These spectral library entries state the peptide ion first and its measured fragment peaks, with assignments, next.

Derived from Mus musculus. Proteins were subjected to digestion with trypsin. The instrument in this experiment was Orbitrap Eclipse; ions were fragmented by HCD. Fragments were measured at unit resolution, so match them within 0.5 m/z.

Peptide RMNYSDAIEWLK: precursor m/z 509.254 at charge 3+
187.2 50
201.2 100
215.2 22
223.1 38
229.1 30
233.3 23
260.2 21 y2 or a2
261.0 27
273.2 23
281.2 19
288.2 23 b2
298.2 22
312.3 38
316.2 26
320.2 18
330.2 17
344.8 18 y5^2
372.6 23
384.3 17 b6^2
402.3 72 b3
403.4 29
411.3 18
429.3 16
446.3 23 y3
452.8 23
462.2 18
490.3 39
491.4 22
500.3 23
501.1 21
506.3 19
516.0 21
521.9 21
524.6 26
537.3 21
545.3 48
557.3 20
565.2 56 b4
566.5 34
575.4 99 y4
576.4 28 y4+i
580.9 22
589.3 25
590.3 18
633.5 21
652.1 20
688.5 48 y5
689.4 32
702.4 31
722.4 17
759.5 21 y6
767.4 52 b6
768.3 46
803.4 82
804.6 45
838.4 30 b7
839.4 25
865.3 21
874.4 32 y7
875.5 35
904.5 52
905.5 43
1047.4 18
1048.5 25
P(correct): 99%

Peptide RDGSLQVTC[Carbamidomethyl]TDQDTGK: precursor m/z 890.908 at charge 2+
186.1 28 y2-18
204.3 67
230.2 9
262.1 17
268.1 10
272.0 18 b2
300.2 11
305.2 67 y3
384.0 14
416.1 15 b4
420.5 35
433.4 9
486.3 9
487.0 16
514.1 17
517.0 12
529.2 20 b5
530.5 25
531.4 17
548.2 28 y5
577.2 13
617.6 12
626.1 9
629.4 17 a6
630.6 19
657.3 59 b6
663.6 23
715.5 14
718.4 13
728.2 19
742.5 13
744.5 21
746.1 24
751.6 14
756.5 52 b7
757.1 10
762.5 63
763.3 16
764.3 21 y7
764.9 21
779.9 10
792.7 9
808.5 16
813.1 15 y15^2
814.1 9
833.2 23
846.5 85
855.3 13
857.4 56 b8
861.3 9
869.0 9
872.8 57
873.5 40
874.2 17
875.6 15
881.8 100 precursor-18^2
882.2 68
883.1 10
888.6 12
893.3 43
924.4 16 y8
1017.2 18
1025.3 54 y9
1025.9 15
P(correct): 99%

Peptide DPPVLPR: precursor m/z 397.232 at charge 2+
175.3 9 y1
185.1 47 a2
186.1 5
197.1 7
199.2 8
201.2 7
213.2 12 b2
218.2 8
219.1 6
220.3 5
249.1 5
253.1 23
254.2 8
255.2 12 y2-17
263.5 32
270.2 13
271.1 8
272.3 8 y2
275.2 7
276.2 7
277.1 5
282.2 5 a3
284.2 12
288.2 15
291.1 13
292.1 5
294.2 9
310.2 10 b3
314.2 5
322.3 11
334.2 5
335.0 5
339.7 14 y6^2
358.1 5
360.8 9
375.2 18
376.2 5
379.8 20
385.2 14 y3
405.2 6
417.3 5
419.2 6
435.2 5
437.2 9
476.2 25
477.3 9
484.2 22 y4
494.2 6
495.3 5
518.2 5
525.4 11
527.6 14
530.1 5
538.5 7
539.3 5
553.3 6
554.3 5
566.4 5
567.4 8
581.4 100 y5
582.6 7 y5+i
622.6 5
636.4 13
651.3 6
P(correct): 99%

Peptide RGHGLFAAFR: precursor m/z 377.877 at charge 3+
175.3 6
176.1 22 b3^2
183.2 17
185.2 24
190.8 12
197.2 5
204.5 21
211.2 18
213.2 10
217.1 4
219.2 6
231.1 4
242.2 17
245.1 5
247.1 23
249.1 5
255.2 5
256.1 5
260.2 5
261.1 7 b5^2
262.1 27
272.2 81
276.2 4
282.2 7
285.1 5
290.1 5
291.2 4
305.1 6 y2-17
309.0 4
310.2 20
320.8 9
322.2 6 y2
323.2 4
324.2 5
326.4 6
334.1 11
342.7 100
351.2 5 b3
358.0 4
360.1 9
369.7 4
375.2 25 y3-18
380.2 6
381.2 4
393.2 15 y3
395.4 4
408.3 33 b4
409.4 5 b4+i
423.3 7
447.2 4 y4-17
464.2 29 y4
465.3 8 y4+i
474.3 27
493.3 14
494.3 5
510.2 5
521.3 15 b5
551.5 5
571.4 26
587.3 37
611.4 27 y5
612.4 6 y5+i
642.4 4
684.4 14
P(correct): 99%

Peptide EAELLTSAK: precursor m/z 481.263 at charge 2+
183.1 27 b2-18
185.1 20
187.1 20
197.1 15
199.2 32
200.1 17
201.1 20 b2
212.2 11
215.1 10
218.1 15 y2
227.1 13
233.1 11
237.2 10
244.1 11
249.2 25
250.1 29
251.2 15
252.1 12
255.2 10
260.1 12
279.1 16
284.1 16
305.2 32 y3
312.1 28 b3-18
327.0 13
332.2 12
359.1 12
367.4 21
368.1 47
379.2 15
388.1 11
406.2 87 y4
407.2 12 y4+i
412.3 15
425.2 20
432.3 16
440.4 12
449.5 19
463.3 24
472.2 20 precursor-18^2
472.9 16
503.1 11
519.4 100 y5
589.4 12
605.4 10
617.3 10
619.4 13
620.5 12
632.5 60 y6
683.2 14
684.3 44
685.3 42
689.2 10
706.2 11
734.3 23
735.3 34
743.4 20 y7-18
746.4 13
761.4 36 y7
775.2 14
777.3 16
819.5 15
862.5 12
864.3 11
P(correct): 99%